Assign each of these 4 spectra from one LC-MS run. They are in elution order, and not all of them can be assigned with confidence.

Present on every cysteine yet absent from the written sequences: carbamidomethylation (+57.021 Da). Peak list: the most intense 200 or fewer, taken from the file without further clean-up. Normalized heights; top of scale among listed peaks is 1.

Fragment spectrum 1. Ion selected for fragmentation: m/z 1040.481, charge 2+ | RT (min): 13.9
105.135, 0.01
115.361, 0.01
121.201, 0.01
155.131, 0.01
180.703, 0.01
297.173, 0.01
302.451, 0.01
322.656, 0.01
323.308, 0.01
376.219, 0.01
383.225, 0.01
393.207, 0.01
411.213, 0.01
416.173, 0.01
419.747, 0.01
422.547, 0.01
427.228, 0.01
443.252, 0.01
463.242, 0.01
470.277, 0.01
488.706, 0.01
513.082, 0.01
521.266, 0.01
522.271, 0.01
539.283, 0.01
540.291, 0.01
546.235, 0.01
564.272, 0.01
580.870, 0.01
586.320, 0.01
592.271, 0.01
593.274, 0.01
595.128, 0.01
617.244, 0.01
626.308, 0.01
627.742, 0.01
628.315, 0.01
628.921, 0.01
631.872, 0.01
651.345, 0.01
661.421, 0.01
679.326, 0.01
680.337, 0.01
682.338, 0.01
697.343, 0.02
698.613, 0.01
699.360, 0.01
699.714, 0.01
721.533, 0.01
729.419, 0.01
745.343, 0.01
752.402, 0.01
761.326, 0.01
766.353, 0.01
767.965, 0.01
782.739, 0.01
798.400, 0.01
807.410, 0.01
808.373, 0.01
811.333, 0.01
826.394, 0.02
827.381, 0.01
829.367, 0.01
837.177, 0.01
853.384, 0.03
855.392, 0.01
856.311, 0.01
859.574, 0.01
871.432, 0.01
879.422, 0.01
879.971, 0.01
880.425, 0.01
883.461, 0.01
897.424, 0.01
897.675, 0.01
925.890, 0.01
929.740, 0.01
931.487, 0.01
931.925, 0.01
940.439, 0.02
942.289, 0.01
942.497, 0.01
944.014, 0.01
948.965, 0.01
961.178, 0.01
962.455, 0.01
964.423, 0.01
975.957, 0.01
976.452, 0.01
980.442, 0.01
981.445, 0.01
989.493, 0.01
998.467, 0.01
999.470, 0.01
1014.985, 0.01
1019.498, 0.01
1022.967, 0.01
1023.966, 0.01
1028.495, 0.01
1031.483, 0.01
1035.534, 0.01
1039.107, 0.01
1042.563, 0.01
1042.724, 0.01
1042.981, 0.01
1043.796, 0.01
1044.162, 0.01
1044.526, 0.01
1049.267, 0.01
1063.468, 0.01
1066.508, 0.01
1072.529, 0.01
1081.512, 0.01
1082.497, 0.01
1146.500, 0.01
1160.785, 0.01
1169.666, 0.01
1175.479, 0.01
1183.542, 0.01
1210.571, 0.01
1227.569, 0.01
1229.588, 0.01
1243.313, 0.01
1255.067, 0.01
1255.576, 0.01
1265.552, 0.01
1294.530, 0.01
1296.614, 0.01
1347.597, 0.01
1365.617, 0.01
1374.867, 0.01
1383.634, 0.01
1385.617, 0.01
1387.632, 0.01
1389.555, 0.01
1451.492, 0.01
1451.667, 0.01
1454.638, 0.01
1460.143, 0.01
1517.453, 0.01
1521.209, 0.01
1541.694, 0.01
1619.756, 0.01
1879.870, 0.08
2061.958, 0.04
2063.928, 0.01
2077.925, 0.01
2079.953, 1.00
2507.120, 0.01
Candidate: EAPIQSAEATTQSSSESTQK (fairly confident, 90%)
Molecular formula: C83H138N24O38
Backbone bonds with an ion: 14 of 19
Residues whose order the peaks leave open: P3-I4, T11-Q12, S15-E16, T18-K20
Ions assigned: 2079.953 prec, 1879.870 y18, 853.384 y8, 697.343 b7, 940.439 y18++, 826.394 b8, 1082.497 y10, 1183.542 y11, 766.353 y7, 680.337 b7-NH3, 463.242 y4, 521.266 b5-H2O, 1541.694 y15, 1227.569 b12, 679.326 y6, 998.467 b10, 539.283 b5, 999.470 b10 13C, 808.373 b8-H2O, 1454.638 y14, 376.219 y3, 411.213 b4, 964.423 y9-NH3, 1383.634 y13, 383.225 a4, 879.422 b9-H2O, 1365.617 y13-H2O, 1031.483 prec-H2O++, 592.271 y11++, 1296.614 b13-H2O, 393.207 b4-H2O, 1210.571 b12-NH3, 880.425 b9-H2O 13C, 626.308 b6, 931.925 y18-NH3++, 540.291 b5 13C, 522.271 b5-H2O 13C, 1081.512 b11-H2O, 897.424 b9, 975.957 y19++

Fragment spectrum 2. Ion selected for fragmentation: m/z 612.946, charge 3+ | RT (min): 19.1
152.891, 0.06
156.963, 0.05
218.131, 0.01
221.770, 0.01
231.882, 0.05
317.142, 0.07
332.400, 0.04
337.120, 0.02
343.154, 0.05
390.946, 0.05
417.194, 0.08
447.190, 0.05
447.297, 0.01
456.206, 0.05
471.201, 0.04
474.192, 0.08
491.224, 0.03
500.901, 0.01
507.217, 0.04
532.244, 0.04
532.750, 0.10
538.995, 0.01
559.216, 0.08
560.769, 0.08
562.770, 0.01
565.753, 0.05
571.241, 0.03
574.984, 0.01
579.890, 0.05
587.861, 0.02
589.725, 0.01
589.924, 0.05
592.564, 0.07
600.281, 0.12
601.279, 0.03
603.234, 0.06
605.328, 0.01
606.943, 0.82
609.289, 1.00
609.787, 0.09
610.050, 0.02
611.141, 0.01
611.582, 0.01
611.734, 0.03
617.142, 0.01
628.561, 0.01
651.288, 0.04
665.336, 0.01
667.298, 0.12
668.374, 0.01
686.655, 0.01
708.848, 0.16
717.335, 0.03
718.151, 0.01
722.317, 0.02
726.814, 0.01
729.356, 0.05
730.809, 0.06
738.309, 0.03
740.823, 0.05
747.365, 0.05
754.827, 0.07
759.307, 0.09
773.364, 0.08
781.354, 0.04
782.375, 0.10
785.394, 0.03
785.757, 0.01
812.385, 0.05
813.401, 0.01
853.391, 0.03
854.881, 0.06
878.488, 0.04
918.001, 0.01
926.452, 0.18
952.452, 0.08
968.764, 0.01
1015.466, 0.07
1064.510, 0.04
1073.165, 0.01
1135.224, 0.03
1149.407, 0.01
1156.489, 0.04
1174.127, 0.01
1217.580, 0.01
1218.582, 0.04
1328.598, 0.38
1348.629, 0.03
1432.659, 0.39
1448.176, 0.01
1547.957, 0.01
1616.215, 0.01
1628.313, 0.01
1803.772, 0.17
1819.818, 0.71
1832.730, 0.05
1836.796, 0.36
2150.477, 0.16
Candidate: QFESQPGHNFNFTQR (fairly confident, 90%)
Molecular formula: C81H113N25O25
Backbone bonds with an ion: 9 of 14
Residues whose order the peaks leave open: S4-Q5, N11-R15
Ions assigned: 609.289 y10++, 606.943 prec-H2O+++, 1432.659 y12, 1328.598 y11-NH3, 926.452 y7, 600.281 y10-H2O++, 759.307 b13-NH3++, 609.787 y10++ 13C, 560.769 y9++, 474.192 b4-H2O, 603.234 b5-NH3, 854.881 y14++, 456.206 b8++, 812.385 y6, 447.190 b8-H2O++, 532.244 y8++, 781.354 y13++, 491.224 int. NFTQ, 665.336 y5, 1217.580 y10

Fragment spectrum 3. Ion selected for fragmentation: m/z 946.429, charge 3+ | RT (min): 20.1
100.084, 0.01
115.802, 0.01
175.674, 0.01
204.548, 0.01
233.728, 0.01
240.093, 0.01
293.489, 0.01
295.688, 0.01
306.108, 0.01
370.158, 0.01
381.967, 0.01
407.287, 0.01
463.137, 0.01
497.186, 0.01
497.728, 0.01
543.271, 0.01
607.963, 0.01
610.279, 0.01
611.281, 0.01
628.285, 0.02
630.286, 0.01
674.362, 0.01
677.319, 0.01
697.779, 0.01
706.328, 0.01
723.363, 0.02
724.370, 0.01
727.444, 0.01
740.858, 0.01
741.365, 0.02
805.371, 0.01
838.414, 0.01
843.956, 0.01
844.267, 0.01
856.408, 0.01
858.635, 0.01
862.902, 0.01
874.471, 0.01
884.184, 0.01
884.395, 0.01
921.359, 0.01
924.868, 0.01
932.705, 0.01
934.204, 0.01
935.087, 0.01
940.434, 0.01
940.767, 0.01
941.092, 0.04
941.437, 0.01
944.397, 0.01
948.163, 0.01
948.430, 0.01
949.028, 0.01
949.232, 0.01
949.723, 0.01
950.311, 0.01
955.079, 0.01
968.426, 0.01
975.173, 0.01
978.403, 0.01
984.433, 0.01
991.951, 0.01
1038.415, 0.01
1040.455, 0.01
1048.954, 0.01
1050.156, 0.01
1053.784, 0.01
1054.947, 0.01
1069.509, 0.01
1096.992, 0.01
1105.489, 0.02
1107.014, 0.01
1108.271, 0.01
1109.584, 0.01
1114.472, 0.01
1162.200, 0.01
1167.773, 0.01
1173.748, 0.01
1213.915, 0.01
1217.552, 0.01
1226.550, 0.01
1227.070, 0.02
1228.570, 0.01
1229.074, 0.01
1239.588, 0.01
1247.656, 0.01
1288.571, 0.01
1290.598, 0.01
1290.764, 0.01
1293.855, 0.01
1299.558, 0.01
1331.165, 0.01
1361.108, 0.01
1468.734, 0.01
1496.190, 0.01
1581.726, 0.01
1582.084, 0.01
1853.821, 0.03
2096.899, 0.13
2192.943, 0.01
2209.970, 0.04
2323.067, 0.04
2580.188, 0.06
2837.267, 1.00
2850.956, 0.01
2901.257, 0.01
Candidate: EQQELIDEENEQLQGHENSANASPK (tentative, 60%)
Ions assigned: 2837.267 prec, 2096.899 y19, 2580.188 y23, 2323.067 y21, 2209.970 y20, 723.363 b6-H2O, 628.285 b5, 741.365 b6, 1105.489 y20++, 610.279 b5-H2O, 1239.588 y12, 497.186 b4-H2O, 940.767 prec-H2O+++ 13C, 2192.943 y20-NH3, 1290.598 y23++, 1226.550 y22++, 940.434 prec-H2O+++, 1040.455 y19-NH3++, 740.858 y14++, 805.371 y15++, 1288.571 b23-H2O++, 724.370 b6-H2O 13C, 240.093 b2-H2O, 1217.552 y22-H2O++, 856.408 b7, 1048.954 y19++, 1114.472 b9, 968.426 b8-NH3, 1096.992 y20-NH3++, 611.281 b5-H2O 13C

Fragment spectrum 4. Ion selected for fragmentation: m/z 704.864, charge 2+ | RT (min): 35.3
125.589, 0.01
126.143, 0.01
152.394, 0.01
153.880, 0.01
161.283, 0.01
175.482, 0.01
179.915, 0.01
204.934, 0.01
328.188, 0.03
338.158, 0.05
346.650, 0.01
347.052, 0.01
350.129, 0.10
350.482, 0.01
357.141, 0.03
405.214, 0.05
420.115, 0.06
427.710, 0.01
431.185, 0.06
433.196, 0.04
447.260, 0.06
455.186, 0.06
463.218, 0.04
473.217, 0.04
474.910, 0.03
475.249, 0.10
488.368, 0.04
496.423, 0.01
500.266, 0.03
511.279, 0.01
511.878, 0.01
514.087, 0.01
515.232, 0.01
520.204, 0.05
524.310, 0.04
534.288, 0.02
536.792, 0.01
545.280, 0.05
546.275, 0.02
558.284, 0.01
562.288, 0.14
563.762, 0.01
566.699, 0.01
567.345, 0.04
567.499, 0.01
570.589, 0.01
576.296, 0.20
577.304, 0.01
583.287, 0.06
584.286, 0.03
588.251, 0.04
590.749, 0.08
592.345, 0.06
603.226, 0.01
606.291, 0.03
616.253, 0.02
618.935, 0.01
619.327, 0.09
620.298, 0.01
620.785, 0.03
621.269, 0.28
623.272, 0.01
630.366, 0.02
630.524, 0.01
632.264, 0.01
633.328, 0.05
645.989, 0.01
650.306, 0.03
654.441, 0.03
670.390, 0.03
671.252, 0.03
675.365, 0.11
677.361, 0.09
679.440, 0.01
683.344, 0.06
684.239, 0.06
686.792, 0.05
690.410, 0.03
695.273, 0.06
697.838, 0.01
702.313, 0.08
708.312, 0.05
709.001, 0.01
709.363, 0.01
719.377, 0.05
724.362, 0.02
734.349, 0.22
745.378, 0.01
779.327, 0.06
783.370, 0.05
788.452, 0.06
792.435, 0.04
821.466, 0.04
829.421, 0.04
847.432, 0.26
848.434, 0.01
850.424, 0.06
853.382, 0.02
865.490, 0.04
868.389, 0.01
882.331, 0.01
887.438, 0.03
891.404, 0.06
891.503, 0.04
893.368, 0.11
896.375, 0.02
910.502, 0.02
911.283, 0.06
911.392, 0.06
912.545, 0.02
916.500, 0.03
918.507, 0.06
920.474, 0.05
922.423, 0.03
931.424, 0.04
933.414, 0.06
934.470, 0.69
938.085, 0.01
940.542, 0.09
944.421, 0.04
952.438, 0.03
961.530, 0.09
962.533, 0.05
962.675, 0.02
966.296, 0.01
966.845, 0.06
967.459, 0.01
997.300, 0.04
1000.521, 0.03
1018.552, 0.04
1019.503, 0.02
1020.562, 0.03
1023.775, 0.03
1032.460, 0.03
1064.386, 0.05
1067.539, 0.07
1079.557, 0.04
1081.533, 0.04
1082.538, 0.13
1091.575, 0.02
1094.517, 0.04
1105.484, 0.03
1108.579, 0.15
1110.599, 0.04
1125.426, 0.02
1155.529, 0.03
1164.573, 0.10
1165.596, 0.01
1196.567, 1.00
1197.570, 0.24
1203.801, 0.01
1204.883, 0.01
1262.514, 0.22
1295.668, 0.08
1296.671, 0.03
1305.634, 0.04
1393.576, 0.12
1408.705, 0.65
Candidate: LVDFSLLTEDEK (confident, 99%)
Molecular formula: C63H101N13O23
Backbone bonds with an ion: 7 of 11
Residues whose order the peaks leave open: L1-V2, T8-E9, D10-K12
Ions assigned: 1196.567 y10, 934.470 y8, 1408.705 prec, 621.269 y5, 847.432 y7, 1197.570 y10 13C, 734.349 y6, 562.288 b5, 675.365 b6, 475.249 b4, 447.260 a4, 788.452 b7, 829.421 y7-H2O, 1081.533 y9, 463.218 int. DFSL, 1018.552 b9, 328.188 b3, 1000.521 b9-H2O, 534.288 a5, 848.434 y7 13C

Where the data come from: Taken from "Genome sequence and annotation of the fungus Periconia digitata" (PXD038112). The sample was obtained from Periconia digitata. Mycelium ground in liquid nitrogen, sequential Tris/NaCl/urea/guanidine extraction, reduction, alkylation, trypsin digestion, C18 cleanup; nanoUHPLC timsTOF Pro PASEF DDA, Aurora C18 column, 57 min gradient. Digestion protease: trypsin. Instrument of acquisition: timsTOF Pro.